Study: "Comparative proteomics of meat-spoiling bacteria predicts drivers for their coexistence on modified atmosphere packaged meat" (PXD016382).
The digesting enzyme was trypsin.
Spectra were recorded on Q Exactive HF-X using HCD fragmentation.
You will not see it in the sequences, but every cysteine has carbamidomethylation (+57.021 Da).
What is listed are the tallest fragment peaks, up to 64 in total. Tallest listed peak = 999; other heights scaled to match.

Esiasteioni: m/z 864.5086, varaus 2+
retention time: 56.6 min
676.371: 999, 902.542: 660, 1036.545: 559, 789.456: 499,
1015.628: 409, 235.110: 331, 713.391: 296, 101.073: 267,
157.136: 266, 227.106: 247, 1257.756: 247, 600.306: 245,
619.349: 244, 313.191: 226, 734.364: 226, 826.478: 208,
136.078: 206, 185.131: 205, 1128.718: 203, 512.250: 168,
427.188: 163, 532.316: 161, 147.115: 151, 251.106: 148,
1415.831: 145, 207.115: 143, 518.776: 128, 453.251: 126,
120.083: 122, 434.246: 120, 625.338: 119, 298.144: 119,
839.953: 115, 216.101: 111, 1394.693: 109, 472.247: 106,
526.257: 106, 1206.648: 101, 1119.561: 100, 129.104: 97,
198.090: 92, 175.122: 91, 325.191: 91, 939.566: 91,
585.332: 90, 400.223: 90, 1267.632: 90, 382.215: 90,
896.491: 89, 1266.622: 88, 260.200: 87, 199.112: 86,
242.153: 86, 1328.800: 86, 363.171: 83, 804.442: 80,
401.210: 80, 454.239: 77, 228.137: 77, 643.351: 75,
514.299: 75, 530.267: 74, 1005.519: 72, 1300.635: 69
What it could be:
* AIQSAELILIGSGNTLK [0.99]
Modified residues: none
Calculated monoisotopic mass: 1726.9829 Da
Matched intensity: 58%
Bonds covered: 13 of 16
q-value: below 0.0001
Observed mass: 1727.003 Da
Explained peaks:
676.371: 999 y7, 902.542: 660 y9, 1036.545: 559 unknown, 789.456: 499 y8,
1015.628: 409 y10, 235.110: 331 unknown, 713.391: 296 b7, 101.073: 267 Q immonium,
157.136: 266 a2, 227.106: 247 unknown, 1257.756: 247 y12, 600.306: 245 b6,
619.349: 244 y6, 313.191: 226 b3, 734.364: 226 unknown, 826.478: 208 b8,
136.078: 206 unknown, 185.131: 205 b2, 1128.718: 203 y11, 512.250: 168 unknown,
427.188: 163 unknown, 532.316: 161 y5, 147.115: 151 y1, 251.106: 148 unknown,
1415.831: 145 y14, 207.115: 143 unknown, 518.776: 128 unknown, 453.251: 126 b5-H2O,
120.083: 122 unknown, 434.246: 120 unknown, 625.338: 119 unknown, 298.144: 119 unknown,
839.953: 115 unknown, 216.101: 111 int(QS), 1394.693: 109 unknown, 472.247: 106 unknown,
526.257: 106 unknown, 1206.648: 101 unknown, 1119.561: 100 unknown, 129.104: 97 y1-H2O,
198.090: 92 int(QS-H2O), 175.122: 91 unknown, 325.191: 91 unknown, 939.566: 91 b9,
585.332: 90 unknown, 400.223: 90 b4, 1267.632: 90 unknown, 382.215: 90 b4-H2O,
896.491: 89 unknown, 1266.622: 88 unknown, 260.200: 87 y2, 199.112: 86 unknown,
242.153: 86 int(IQ), 1328.800: 86 y13, 363.171: 83 unknown, 804.442: 80 unknown,
401.210: 80 int(SAEL), 454.239: 77 b5-NH3, 228.137: 77 unknown, 643.351: 75 unknown,
514.299: 75 unknown, 530.267: 74 unknown, 1005.519: 72 unknown, 1300.635: 69 unknown
Apparently also in the isolation window: YAVGAFNTNNLEWTK (2+), giving b2 235.11, y3 434.25, y8 1005.52, y9 1119.56, y10 1266.62, y12 1394.69